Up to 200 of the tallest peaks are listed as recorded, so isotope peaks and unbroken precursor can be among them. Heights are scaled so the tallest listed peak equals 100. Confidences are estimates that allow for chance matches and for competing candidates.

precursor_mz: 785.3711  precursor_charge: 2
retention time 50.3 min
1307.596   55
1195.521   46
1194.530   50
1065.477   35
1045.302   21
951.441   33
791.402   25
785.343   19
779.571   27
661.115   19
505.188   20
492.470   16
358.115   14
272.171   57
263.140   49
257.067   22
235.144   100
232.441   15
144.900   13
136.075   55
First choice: YVIENC[+57.0215]D[+57.0215]AYIPR
P(correct): 70%
Next best: anything else (prob. 30%)
Observed mass: 1568.728 Da
Fragment annotation:
m/z 136.075: imm. Y
m/z 235.144: a2
m/z 263.140: b2
m/z 272.171: y2
m/z 791.402: y6
m/z 951.441: y7
m/z 1065.477: y8
m/z 1194.530: y9
m/z 1307.596: y10

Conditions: Sampled organism(s): Paramecium tetraurelia. Cleaved with trypsin. The mass spectrometer was timsTOF Pro 2.